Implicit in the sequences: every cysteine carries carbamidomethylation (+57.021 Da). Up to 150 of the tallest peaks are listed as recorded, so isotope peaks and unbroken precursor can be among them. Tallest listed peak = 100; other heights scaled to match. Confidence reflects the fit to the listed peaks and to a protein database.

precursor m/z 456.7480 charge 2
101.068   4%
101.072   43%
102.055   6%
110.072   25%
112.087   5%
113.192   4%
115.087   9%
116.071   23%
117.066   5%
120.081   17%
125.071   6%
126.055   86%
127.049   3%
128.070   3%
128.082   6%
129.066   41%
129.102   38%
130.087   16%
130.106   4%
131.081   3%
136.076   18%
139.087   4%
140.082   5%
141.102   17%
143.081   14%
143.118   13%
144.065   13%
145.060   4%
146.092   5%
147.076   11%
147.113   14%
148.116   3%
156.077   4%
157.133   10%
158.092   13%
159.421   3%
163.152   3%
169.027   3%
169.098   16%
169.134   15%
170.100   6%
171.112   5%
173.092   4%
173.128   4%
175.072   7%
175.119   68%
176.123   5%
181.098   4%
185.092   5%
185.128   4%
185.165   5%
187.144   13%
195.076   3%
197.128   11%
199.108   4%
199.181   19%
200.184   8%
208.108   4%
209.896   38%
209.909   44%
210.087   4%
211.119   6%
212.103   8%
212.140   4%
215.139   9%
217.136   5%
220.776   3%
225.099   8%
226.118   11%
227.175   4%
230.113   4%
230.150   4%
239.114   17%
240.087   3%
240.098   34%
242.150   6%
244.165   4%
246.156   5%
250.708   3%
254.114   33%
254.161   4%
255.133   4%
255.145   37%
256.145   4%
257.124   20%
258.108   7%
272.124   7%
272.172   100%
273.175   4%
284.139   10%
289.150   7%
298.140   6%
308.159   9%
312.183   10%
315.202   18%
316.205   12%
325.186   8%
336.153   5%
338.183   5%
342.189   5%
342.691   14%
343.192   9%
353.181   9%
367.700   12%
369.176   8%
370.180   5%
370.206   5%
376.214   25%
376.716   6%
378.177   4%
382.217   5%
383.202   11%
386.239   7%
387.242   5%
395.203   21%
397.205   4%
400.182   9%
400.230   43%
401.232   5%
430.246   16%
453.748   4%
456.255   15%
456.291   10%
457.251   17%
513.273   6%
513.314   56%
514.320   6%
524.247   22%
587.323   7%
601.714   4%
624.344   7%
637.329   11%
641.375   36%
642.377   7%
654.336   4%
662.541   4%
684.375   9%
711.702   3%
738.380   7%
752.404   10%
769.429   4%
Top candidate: [+42.0106]-TQQIQPR, probability 99%
PTMs: acetylation on the N-terminus | Monoisotopic mass: 911.4825 Da | Precursor error: -1.1 ppm | Explained intensity: 33% | Bonds covered: 6 of 6 | Source protein: Uncharacterized protein (BOX15_Mlig028919g1, A0A267EVE8) | Location: 2-8 | Precursor neutral mass: 911.481 Da
Identified fragments: y1 = 175.119 | y2 = 272.172 | y3 = 400.230 | y4 = 513.314 | y5 = 641.375 | y6 = 769.429 | b1 = 144.065 | b2 = 272.124 | b3 = 400.182 | b4 = 513.273 | b6 = 738.380 | y1-NH3 = 158.092 | y2-H2O = 254.161 | y2-NH3 = 255.145 | y3-H2O = 382.217 | y3-NH3 = 383.202 | y5-NH3 = 624.344 | y6-NH3 = 752.404 | b2-H2O = 254.114 | a1 = 116.071 | int(QQI) = 370.206 | imm Q = 101.072 | imm R-NH3 = 112.087 | y1+i = 176.123 | y2+i = 273.175 | y3+i = 401.232 | y4+i = 514.320 | y5+i = 642.377

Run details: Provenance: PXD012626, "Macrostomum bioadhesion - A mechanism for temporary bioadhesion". The analysed material came from Macrostomum lignano. The sample: strain: DV1. The proteins underwent trypsin digestion. Fragmentation by HCD; spectra measured on Q Exactive.